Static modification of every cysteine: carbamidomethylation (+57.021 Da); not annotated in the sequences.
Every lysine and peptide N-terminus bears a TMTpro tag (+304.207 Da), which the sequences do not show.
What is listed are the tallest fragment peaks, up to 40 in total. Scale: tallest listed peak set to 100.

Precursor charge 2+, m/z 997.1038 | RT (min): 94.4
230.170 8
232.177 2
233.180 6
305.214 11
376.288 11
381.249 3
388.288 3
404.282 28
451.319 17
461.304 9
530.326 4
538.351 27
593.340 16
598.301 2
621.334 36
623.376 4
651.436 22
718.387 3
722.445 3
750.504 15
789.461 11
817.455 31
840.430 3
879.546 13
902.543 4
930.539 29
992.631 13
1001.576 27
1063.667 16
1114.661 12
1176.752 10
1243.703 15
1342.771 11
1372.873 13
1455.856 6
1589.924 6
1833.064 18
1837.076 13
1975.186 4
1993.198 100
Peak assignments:
* 1993.198 = parent
* 621.334 = b3
* 817.455 = b5
* 930.539 = b6
* 404.282 = b1
* 1001.576 = b7
* 538.351 = y2
* 651.436 = y3
* 451.319 = y1
* 593.340 = a3
* 1063.667 = y7
* 1243.703 = b9
* 750.504 = y4
* 1372.873 = y10
* 879.546 = y5
* 992.631 = y6
* 1114.661 = b8
* 305.214 = intact tag
* 376.288 = a1
* 789.461 = a5
* 1342.771 = b10
* 1176.752 = y8
* 461.304 = b2
* 1589.924 = y12
* 1455.856 = b11
* 623.376 = PVLALE internal
* 902.543 = a6
* 718.387 = b4
* 381.249 = PVLA internal
Possible peptides:
1. VGCPVLALEVLSK, confident, 99%
Mods: only the fixed ones
Monoisotopic mass: 1992.1939 Da
Error: -0.4 ppm
Share of listed intensity explained: 88%
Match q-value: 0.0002
Protein: Dmx-like 2 (Dmxl2, F1M3W5)
Organism: Rattus norvegicus
Neutral mass: 1992.193 Da

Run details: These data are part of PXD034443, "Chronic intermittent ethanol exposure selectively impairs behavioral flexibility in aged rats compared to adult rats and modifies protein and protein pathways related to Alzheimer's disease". Taxonomy: Rattus norvegicus. Sample conditions: material: hippocampus; time: aged (70 weeks old at start); tmt mix: ethanol gavage and water gavage rats; fraction: 16. The peptides result from digestion with trypsin. Instrument | Q Exactive HF.